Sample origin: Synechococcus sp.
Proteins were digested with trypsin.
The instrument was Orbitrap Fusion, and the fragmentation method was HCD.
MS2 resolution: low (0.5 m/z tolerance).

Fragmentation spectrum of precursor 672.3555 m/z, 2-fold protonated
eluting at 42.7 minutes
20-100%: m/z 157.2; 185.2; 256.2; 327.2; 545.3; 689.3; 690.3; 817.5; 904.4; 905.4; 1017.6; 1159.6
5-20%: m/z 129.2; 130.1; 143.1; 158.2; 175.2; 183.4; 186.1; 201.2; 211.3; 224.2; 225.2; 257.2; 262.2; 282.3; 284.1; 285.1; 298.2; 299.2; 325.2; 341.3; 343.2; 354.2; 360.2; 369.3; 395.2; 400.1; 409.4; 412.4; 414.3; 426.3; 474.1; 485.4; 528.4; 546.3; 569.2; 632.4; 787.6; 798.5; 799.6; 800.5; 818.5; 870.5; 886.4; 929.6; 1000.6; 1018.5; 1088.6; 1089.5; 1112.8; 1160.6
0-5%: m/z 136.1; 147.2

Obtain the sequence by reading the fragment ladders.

The precursor at m/z 672.3555, charge 2+, has a neutral mass of 1342.696 Da.

y fragments, read from the C-terminus, starting with one water and one proton (19.018):
y1 175.2: +156.2 = R
y2 262.2: +87.0 = S
y4 545.3: +283.1 = possibly P + W (order not shown)
y5 632.4: +87.1 = S
y6 689.3: +56.9 = G
y7 817.5: +128.2 = K/Q
y8 904.4: +86.9 = S
y9 1017.6: +113.2 = L/I
y10 1088.6: +71.0 = A
y11 1159.6: +71.0 = A
MH+ - last y ion: 184.1 = possibly A + L/I, or P + S (order not shown)

The b ladder begins at 1.007 (a proton) and is read from the N-terminus:
b2 185.2: +184.2 = possibly A + L/I, or P + S (order not shown)
b3 256.2: +71.0 = A
b4 327.2: +71.0 = A
b 799.6: +472.4 = a stretch that the mass alone does not identify

These singly charged ions give only part of the sequence: {184.2}AALS(K/Q)GS{283.1}SR. L = Leu or Ile.

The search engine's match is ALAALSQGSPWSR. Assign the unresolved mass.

184.2 Da is AL, whose residues add up to 184.121.
283.1 Da is PW, whose residues add up to 283.132.
The peptide's calculated mass is 1342.699 Da.

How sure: very high, 99%
Fragment ions:
157.2,a2 or y1-H2O
175.2,y1
185.2,b2
256.2,b3
262.2,y2
299.2,a4
327.2,b4
409.4,y7(2+)
412.4,a5
545.3,y4
546.3,y4 iso1
632.4,y5
689.3,y6
690.3,y6 iso1
799.6,b9
817.5,y7
818.5,y7 iso1
886.4,y8-H2O
904.4,y8
905.4,y8 iso1
1000.6,y9-NH3
1017.6,y9
1018.5,y9 iso1
1088.6,y10
1159.6,y11
1160.6,y11 iso1